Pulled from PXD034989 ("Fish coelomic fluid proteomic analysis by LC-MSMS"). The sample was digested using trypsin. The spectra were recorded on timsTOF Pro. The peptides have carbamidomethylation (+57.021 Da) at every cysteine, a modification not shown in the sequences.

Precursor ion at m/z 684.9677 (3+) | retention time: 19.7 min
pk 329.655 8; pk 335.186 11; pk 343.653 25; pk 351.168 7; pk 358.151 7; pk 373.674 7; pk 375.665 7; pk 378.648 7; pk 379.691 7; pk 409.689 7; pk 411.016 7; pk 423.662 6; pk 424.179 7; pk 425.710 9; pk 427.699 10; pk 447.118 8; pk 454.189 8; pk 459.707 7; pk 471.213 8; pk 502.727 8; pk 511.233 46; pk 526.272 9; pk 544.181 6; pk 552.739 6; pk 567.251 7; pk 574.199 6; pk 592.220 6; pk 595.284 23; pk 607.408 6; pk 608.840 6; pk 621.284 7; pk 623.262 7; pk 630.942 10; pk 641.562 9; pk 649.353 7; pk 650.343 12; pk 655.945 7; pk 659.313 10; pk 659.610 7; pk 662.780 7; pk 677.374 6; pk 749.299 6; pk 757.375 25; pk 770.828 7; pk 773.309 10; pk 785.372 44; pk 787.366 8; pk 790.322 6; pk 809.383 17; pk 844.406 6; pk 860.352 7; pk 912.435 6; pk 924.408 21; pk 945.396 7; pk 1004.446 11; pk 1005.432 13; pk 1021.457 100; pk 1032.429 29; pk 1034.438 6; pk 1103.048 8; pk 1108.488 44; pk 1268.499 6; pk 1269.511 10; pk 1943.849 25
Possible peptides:
#1 SGRPQCVCSPDCSNISTK: uncertain
#2 SGRPQCVCSPDCSNLSTK: uncertain
Assignments for the first candidate: y3 at 335.186, b6^2 at 343.653, y8-NH3^2 at 454.189, y9-NH3^2 at 502.727, y9^2 at 511.233, b5 at 526.272, y6 at 649.353, a7 at 757.375, b7 at 785.372, y7 at 809.383, y8 at 924.408, b8 at 945.396, y9-NH3 at 1004.446, y9 at 1021.457, b9 at 1032.429, y10 at 1108.488